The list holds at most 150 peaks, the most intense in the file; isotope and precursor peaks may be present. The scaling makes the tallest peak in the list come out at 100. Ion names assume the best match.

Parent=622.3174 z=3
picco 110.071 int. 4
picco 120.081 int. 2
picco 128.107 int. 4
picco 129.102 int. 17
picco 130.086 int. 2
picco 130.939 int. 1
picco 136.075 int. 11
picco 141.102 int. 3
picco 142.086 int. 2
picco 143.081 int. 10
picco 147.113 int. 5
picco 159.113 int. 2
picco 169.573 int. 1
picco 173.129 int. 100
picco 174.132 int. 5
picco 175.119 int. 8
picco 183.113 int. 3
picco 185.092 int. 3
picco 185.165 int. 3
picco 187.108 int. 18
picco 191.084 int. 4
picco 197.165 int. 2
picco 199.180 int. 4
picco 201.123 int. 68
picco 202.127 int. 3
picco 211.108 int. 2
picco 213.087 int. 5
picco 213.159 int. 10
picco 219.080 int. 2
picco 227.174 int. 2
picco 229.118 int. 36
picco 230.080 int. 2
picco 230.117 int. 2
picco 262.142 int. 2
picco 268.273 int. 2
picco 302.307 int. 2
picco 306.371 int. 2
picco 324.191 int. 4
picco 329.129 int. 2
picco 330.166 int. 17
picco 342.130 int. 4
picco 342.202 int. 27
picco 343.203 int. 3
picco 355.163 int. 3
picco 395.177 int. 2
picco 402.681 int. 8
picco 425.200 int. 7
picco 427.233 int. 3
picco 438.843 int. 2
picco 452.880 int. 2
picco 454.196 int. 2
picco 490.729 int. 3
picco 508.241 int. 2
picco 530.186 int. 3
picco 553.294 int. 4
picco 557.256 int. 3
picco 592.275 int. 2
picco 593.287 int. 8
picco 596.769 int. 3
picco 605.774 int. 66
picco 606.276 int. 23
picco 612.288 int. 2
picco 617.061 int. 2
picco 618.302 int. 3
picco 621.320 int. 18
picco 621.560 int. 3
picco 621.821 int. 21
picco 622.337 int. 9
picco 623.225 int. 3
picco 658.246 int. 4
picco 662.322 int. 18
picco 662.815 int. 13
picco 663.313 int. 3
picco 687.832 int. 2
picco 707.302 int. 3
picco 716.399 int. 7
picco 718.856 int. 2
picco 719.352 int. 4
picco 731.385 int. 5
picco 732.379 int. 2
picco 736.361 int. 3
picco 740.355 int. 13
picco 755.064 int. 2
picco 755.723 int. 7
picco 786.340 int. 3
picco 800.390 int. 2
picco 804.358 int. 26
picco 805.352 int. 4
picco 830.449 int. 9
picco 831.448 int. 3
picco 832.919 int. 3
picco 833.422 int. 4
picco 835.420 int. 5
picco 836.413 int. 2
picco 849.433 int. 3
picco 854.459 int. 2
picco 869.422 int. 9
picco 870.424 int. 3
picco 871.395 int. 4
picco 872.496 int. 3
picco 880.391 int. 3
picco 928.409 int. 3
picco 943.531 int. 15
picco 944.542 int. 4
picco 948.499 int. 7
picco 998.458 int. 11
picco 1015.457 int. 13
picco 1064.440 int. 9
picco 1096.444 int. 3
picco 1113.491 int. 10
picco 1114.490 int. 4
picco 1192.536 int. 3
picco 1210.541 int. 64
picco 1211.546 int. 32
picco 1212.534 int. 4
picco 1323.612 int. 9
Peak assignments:
- y1, 147.113
- y2, 262.142
- y3, 425.200
- y4, 553.294
- y7, 869.422
- y8, 998.458
- y9, 1113.491
- y9++, 557.256
- y10, 1210.541
- y10++, 605.774
- y11, 1323.612
- y11++, 662.322
- y12++, 718.856
- y14++, 832.919
- b2, 201.123
- b3, 330.166
- y1-H2O, 129.102
- y1-NH3, 130.086
- y8-H2O++, 490.729
- y9-NH3, 1096.444
- y10-H2O, 1192.536
- y10-H2O++, 596.769
- b2-H2O, 183.113
- a2, 173.129
- int PD-CO, 185.092
- int VL-CO, 185.165
- int LL-CO, 199.180
- int VE-H2O, 211.108
- int PD, 213.087
- int VL, 213.159
- int LL, 227.174
- int VE, 229.118
- int EVL-H2O, 324.191
- int PDE, 342.130
- int EVL, 342.202
- int PDEGMQ, 658.246
- Y immonium, 136.075
- a2 M+1, 174.132
- b2 M+1, 202.127
- int EVL M+1, 343.203
- y10++ M+1, 606.276
- y12++ M+1, 719.352
- y14++ M+1, 833.422
- y7 M+1, 870.424
- y9 M+1, 1114.490
- y10 M+1, 1211.546
Hits:
1) TVEVLLPDEGMQKYDK: 99%
Calculated monoisotopic mass: 1863.9288 Da
Explained intensity: 64%
Bond coverage: 12 of 15
From protein: SEC14-like protein 3 (SEC14L3, Q9UDX4)
Location: 380-395
Observed mass: 1863.930 Da
Order taken from the database: T1-V2, G10-Q12

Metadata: The sample was prepared from Homo sapiens. The data were collected using HCD fragmentation.